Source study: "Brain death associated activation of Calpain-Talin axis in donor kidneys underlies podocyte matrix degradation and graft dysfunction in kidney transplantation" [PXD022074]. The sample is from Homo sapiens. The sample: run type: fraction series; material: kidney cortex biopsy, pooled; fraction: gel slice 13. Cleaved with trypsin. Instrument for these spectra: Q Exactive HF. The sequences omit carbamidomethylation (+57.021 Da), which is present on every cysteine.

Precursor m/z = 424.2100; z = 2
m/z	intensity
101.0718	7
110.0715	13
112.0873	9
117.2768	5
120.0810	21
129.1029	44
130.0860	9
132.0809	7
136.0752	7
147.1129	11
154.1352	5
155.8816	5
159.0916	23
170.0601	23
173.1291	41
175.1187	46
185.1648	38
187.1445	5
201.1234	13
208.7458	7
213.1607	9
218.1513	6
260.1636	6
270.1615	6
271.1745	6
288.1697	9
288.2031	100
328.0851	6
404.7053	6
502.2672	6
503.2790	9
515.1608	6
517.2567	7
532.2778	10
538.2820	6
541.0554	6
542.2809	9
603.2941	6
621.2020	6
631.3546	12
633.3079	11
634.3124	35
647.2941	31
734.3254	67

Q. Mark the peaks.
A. [(112.0873, "imm R-NH3"), (173.1291, "a(2)"), (175.1187, "y(1)"), (201.1234, "b(2)"), (271.1745, "y(2)-NH3"), (288.2031, "y(2)"), (532.2778, "y(4)"), (647.2941, "y(5)"), (734.3254, "y(6)")]

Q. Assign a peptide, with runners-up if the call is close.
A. LSDEDIR - 0.98